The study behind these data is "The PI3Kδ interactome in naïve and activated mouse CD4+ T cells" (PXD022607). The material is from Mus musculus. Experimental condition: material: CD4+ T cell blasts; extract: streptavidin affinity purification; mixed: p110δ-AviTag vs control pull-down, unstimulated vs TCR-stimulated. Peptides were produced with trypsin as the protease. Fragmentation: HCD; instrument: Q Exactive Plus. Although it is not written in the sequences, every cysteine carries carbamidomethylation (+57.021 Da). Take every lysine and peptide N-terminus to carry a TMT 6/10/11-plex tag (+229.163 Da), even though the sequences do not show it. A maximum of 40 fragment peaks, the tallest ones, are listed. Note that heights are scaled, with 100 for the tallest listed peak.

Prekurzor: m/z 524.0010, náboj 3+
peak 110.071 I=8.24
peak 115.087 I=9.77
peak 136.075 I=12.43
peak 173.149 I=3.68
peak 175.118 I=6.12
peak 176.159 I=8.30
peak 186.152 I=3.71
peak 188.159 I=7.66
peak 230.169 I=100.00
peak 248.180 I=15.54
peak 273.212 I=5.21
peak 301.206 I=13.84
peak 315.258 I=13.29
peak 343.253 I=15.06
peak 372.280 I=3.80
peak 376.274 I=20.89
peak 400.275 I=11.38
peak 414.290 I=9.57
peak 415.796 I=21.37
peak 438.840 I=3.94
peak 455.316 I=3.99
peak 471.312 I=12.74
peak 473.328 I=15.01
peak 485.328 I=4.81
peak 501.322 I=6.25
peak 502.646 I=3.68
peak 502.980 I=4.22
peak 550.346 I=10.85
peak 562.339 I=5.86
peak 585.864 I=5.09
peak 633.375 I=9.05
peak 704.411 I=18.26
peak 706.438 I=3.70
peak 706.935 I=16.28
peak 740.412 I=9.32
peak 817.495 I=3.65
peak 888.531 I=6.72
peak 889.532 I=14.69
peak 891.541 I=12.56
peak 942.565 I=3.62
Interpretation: AVAPGDKPK
Match probability: 99%
Modifications: only the fixed ones | Precursor mass error: -3.0 ppm | Share of listed intensity explained: 50% | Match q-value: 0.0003 | Source protein: Anion exchange protein 2 (Slc4a2, P13808) | Location: 1070-1078
Ions assigned:
ion	m/z
whole tag	230.169
a(1)	273.212
b(1)	301.206
a(2)	372.280
y(1)	376.274
b(2)	400.275
y(3)++	415.796
y(2)-H2O	455.316
b(3)	471.312
y(2)	473.328
y(6)++	550.346
y(7)++	585.864
b(6)	740.412